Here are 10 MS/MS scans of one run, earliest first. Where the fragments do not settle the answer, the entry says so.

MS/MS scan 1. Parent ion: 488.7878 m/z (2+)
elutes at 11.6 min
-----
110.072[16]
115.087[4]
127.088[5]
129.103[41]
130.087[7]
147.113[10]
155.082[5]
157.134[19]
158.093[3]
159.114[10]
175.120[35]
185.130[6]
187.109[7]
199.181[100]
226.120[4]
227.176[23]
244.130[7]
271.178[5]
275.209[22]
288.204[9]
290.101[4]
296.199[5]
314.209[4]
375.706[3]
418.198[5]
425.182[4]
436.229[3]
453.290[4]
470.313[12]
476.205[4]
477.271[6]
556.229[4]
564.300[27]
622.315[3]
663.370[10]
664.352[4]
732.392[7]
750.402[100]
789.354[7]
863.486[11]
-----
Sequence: LISVSSDKK (99%)
Fragment matches:
m/z 147.113: y1
m/z 275.209: y2
m/z 477.271: y4
m/z 564.300: y5
m/z 663.370: y6
m/z 750.402: y7
m/z 375.706: y7²⁺
m/z 863.486: y8
m/z 227.176: b2
m/z 314.209: b3
m/z 129.103: y1-H2O
m/z 130.087: y1-NH3
m/z 732.392: y7-H2O
m/z 296.199: b3-H2O
m/z 199.181: a2
m/z 159.114: SV-CO internal
m/z 187.109: SV internal
m/z 244.130: DK internal
m/z 290.101: SSD internal
m/z 418.198: SSDK internal

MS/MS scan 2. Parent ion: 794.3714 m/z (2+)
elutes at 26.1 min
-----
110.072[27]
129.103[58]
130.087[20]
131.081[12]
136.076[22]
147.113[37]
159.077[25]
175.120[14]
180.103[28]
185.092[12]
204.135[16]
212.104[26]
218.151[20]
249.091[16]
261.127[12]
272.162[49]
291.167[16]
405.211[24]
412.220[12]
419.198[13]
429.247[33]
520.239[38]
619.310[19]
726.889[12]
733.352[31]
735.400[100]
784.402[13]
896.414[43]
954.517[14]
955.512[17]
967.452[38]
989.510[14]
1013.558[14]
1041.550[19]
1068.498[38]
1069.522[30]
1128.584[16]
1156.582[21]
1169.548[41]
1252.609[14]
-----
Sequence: SALM[+15.9949]TTAYNVDNSGK (99%)
Fragment matches:
m/z 147.113: y1
m/z 204.135: y2
m/z 291.167: y3
m/z 405.211: y4
m/z 619.310: y6
m/z 733.352: y7
m/z 896.414: y8
m/z 967.452: y9
m/z 1169.548: y11
m/z 159.077: b2
m/z 272.162: b3
m/z 419.198: b4
m/z 1068.498: b10
m/z 129.103: y1-H2O
m/z 130.087: y1-NH3
m/z 131.081: a2
m/z 249.091: M[+15.9949]T internal
m/z 261.127: LM[+15.9949] internal
m/z 136.076: imm. Y

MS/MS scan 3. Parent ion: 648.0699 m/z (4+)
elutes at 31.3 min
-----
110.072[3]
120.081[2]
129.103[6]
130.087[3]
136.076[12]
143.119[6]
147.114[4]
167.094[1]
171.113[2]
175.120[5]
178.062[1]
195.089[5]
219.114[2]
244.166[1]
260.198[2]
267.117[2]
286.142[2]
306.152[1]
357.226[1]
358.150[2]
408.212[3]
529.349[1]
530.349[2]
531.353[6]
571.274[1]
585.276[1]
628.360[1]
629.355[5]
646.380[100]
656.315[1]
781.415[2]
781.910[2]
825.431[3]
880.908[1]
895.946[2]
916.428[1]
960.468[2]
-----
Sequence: RNHYVEGGDAGNRENYINELIR (90%)
Fragment matches:
m/z 175.120: y1
m/z 781.415: y13²⁺
m/z 895.946: y16²⁺
m/z 960.468: y17²⁺
m/z 408.212: b3
m/z 571.274: b4
m/z 286.142: b4²⁺
m/z 110.072: imm. H
m/z 136.076: imm. Y
m/z 781.910: y13²⁺ iso1

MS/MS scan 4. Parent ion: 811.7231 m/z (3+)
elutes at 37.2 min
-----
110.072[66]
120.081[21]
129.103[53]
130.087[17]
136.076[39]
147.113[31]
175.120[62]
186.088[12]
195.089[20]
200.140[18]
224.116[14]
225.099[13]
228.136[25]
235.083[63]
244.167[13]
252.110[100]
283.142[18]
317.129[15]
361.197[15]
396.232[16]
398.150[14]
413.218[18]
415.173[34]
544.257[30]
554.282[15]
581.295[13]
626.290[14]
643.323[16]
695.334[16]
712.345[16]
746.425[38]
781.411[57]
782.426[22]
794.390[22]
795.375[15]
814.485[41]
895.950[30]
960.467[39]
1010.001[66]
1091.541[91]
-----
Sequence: NHYVEGGDAGNRENYINELIR (90%)
Fragment matches:
m/z 175.120: y1
m/z 781.411: y13²⁺
m/z 895.950: y16²⁺
m/z 960.467: y17²⁺
m/z 1010.001: y18²⁺
m/z 1091.541: y19²⁺
m/z 252.110: b2
m/z 415.173: b3
m/z 235.083: b2-NH3
m/z 398.150: b3-NH3
m/z 224.116: a2
m/z 200.140: IN-CO internal
m/z 228.136: IN internal
m/z 110.072: imm. H
m/z 136.076: imm. Y

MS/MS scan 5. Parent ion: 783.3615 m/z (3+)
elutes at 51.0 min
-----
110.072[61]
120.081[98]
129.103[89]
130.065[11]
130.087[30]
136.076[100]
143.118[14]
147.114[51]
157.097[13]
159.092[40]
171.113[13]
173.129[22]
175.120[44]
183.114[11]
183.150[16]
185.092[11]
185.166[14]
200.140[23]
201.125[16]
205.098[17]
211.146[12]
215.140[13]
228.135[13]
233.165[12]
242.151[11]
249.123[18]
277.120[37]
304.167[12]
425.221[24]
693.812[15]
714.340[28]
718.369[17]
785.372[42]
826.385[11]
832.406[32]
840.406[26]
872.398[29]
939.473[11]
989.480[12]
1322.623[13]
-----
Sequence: FELQSPPYPM[+15.9949]DALEPHMSSR (90%)
Fragment matches:
m/z 175.120: y1
m/z 714.340: y6
m/z 693.812: y12²⁺
m/z 872.398: y15²⁺
m/z 277.120: b2
m/z 1322.623: y12-CH4SO
m/z 840.406: y15-CH4SO²⁺
m/z 249.123: a2
m/z 110.072: imm. H
m/z 120.081: imm. F
m/z 136.076: imm. Y

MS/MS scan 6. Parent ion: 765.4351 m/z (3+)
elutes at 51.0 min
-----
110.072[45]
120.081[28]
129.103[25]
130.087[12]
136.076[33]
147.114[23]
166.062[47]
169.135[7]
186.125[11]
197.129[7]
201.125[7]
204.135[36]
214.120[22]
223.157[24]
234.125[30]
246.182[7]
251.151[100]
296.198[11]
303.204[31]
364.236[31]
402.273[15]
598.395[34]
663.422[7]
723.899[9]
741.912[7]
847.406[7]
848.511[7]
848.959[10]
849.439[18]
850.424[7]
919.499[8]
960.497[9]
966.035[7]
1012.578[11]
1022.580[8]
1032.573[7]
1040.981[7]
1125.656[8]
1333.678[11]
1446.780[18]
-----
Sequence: IHLSLVANPSHLEAVDPVVVGK (99%)
Fragment matches:
m/z 147.114: y1
m/z 204.135: y2
m/z 303.204: y3
m/z 402.273: y4
m/z 598.395: y6
m/z 1012.578: y10
m/z 1125.656: y11
m/z 723.899: y14²⁺
m/z 966.035: y19²⁺
m/z 1022.580: y20²⁺
m/z 251.151: b2
m/z 364.236: b3
m/z 663.422: b6
m/z 848.511: b8
m/z 741.912: b14²⁺
m/z 848.959: b16²⁺
m/z 129.103: y1-H2O
m/z 130.087: y1-NH3
m/z 186.125: y2-H2O
m/z 223.157: a2
m/z 169.135: PV-CO internal
m/z 197.129: PV internal
m/z 201.125: LS internal
m/z 296.198: PVV internal
m/z 110.072: imm. H

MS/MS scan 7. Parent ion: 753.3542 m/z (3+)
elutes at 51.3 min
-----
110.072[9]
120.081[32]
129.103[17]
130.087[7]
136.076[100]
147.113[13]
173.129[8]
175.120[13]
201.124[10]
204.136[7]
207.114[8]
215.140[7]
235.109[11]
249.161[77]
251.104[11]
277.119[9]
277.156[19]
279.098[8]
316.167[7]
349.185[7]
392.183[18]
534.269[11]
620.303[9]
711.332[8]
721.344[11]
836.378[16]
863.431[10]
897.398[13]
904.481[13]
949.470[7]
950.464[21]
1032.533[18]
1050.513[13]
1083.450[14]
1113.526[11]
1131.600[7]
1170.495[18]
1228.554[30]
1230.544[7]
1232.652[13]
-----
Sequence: YDLSASTAGDQVTLDTGVDSSR (90%)
Fragment matches:
m/z 175.120: y1
m/z 349.185: y3
m/z 620.303: y6
m/z 721.344: y7
m/z 836.378: y8
m/z 949.470: y9
m/z 1050.513: y10
m/z 279.098: b2
m/z 392.183: b3
m/z 251.104: a2
m/z 136.076: imm. Y

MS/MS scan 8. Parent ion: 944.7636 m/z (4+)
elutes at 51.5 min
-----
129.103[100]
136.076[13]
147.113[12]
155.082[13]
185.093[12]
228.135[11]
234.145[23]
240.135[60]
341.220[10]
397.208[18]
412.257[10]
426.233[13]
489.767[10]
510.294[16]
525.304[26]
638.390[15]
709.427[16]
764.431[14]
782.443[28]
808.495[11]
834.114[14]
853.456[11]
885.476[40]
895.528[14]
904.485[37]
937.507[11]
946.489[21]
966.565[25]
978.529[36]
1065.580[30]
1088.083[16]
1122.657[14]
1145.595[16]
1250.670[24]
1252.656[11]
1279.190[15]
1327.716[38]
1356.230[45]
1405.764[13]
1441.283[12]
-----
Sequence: EKPSIGAVIAVGPGPLDEEGNRKPLSVSPGNTVLYSK (90%)
Fragment matches:
m/z 147.113: y1
m/z 234.145: y2
m/z 397.208: y3
m/z 510.294: y4
m/z 978.529: y9
m/z 489.767: y9²⁺
m/z 1088.083: y20²⁺
m/z 1145.595: y21²⁺
m/z 1250.670: y23²⁺
m/z 834.114: y23³⁺
m/z 1279.190: y24²⁺
m/z 1327.716: y25²⁺
m/z 885.476: y25³⁺
m/z 1405.764: y27²⁺
m/z 937.507: y27³⁺
m/z 1441.283: y28²⁺
m/z 782.443: b8
m/z 895.528: b9
m/z 966.565: b10
m/z 1122.657: b12
m/z 1356.230: b27²⁺
m/z 904.485: b27³⁺
m/z 129.103: y1-H2O
m/z 240.135: b2-H2O
m/z 764.431: b8-H2O
m/z 155.082: GP internal
m/z 185.093: PS internal
m/z 228.135: GAV internal
m/z 341.220: IGAV internal
m/z 426.233: PSIGA internal
m/z 525.304: PSIGAV internal
m/z 136.076: imm. Y

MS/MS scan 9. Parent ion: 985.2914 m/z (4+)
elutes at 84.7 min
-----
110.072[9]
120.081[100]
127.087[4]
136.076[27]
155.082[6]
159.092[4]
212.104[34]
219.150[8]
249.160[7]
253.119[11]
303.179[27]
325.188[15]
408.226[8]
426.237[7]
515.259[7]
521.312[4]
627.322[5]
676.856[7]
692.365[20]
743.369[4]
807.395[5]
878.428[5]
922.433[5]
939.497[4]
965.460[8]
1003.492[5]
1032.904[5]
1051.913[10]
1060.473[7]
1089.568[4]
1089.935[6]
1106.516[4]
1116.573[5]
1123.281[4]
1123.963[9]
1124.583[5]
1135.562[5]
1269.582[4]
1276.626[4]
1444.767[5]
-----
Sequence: FVPNITIGPLVVDSLRPITDLPLDVHLM[+15.9949]IVEPDQR (90%)
Fragment matches:
m/z 303.179: y2
m/z 515.259: y4
m/z 743.369: y6
m/z 1003.492: y8
m/z 1116.573: y9
m/z 627.322: y10²⁺
m/z 676.856: y11²⁺
m/z 1032.904: y27³⁺
m/z 1051.913: y28³⁺
m/z 1123.281: y30³⁺
m/z 939.497: y8-CH4SO
m/z 219.150: a2
m/z 127.087: GP-CO internal
m/z 155.082: GP internal
m/z 212.104: PN internal
m/z 325.188: PNI internal
m/z 426.237: PNIT internal
m/z 110.072: imm. H
m/z 120.081: imm. F

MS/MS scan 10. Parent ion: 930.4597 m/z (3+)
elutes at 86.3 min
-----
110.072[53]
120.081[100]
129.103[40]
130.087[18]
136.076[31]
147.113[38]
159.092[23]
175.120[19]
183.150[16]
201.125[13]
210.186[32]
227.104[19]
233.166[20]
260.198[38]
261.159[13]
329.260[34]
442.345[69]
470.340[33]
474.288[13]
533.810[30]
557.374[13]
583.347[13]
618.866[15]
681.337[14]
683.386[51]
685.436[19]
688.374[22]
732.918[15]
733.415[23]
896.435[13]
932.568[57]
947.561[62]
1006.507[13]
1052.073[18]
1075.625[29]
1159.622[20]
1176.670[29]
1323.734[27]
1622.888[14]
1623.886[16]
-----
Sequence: ILNDPELMAAFQDPEVMAALQDVMK (60%) / none of these (40%)
Fragment matches:
m/z 147.113: y1
m/z 1006.507: y9
m/z 129.103: y1-H2O
m/z 130.087: y1-NH3
m/z 120.081: imm. F

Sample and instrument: For digestion, trypsin was used. These are HCD spectra.